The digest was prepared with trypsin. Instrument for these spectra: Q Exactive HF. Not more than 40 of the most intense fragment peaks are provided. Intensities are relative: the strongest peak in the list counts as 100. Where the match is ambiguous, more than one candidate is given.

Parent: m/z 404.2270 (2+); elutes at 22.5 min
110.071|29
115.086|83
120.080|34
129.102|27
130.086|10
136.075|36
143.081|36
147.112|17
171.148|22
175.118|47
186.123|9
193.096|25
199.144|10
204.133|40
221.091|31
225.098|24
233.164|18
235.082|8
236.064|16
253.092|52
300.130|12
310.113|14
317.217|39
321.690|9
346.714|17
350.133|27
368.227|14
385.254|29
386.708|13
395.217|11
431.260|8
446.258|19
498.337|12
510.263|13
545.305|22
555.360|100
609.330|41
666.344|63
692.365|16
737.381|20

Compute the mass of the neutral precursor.
The calculation (m/z − 1.00728) × 2 returns 806.439 Da.

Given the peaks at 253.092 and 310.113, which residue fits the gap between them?
The residue mass of glycine (G) is 57.021, which matches the gap of 57.021.

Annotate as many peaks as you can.
immonium H: 110.071
y1: 175.118
a2: 225.098
b2-18: 235.082
b2: 253.092
b3: 310.113
y6^2: 346.714
y3-17: 368.227
y3: 385.254
precursor-18^2: 395.217
y4: 498.337
y5: 555.360

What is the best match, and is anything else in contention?
DHGLPIR - very strong
Probable second peptide in the scan: AAGYELGK [z=2] - b2 143.081, y1 147.112, y2 204.133, y3 317.217, y4 446.258, y6 666.344, y7 737.381